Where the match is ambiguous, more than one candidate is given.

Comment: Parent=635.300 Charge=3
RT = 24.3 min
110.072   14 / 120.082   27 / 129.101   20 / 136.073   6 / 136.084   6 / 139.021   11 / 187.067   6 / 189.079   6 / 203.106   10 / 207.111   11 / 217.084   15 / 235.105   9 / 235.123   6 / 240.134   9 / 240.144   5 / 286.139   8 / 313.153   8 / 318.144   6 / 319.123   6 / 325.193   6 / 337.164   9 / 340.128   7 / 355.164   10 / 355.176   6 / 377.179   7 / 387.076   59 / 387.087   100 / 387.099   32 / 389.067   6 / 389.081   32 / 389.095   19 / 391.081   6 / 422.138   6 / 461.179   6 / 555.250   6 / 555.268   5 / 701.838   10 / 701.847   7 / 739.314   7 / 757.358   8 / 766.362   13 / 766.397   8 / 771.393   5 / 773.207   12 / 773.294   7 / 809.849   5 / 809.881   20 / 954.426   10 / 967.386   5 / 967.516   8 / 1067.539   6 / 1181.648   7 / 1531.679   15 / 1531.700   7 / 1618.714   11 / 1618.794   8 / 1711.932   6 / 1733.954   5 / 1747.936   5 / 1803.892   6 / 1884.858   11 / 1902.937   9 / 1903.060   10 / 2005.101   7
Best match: EGVSETSFLSKSDHSFF, secure
PTMs: none
Formula: C85H122N20O30
Matched intensity: 23%
Backbone bonds with an ion: 8 of 16
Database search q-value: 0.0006
Order taken from the database: E1-G2, T6-F8, S10-K11, S12-S15
Peak labels: immonium H (110.072) | immonium F (120.082) | b2+ (187.067) | b3+ (286.139) | y2+ (313.153) | int(SDH) (340.128) | b4-H2O+ (355.164) | y12++ (701.838) | y6+ (739.314) | y13-H2O++ (757.358) | y13++ (766.362) | y14++ (809.881) | y8+ (954.426) | y9+ (1067.539) | y13+ (1531.700) | y14+ (1618.714)

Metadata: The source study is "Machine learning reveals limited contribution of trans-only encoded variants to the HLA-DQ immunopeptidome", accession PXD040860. The origin of the sample is Homo sapiens. Sample conditions: run type: fraction series; strain: IHW09060; material: HLA-homozygous B lymphoblastoid cells; medium: RPMI with 15% fetal bovine serum and sodium pyruvate; extract: HLA-DQ-bound peptides (SPVL3 antibody affinity eluate); fraction: RP-HPLC fraction 24. No protease digestion was performed before the peptides were measured. The spectra were recorded on TripleTOF 5600.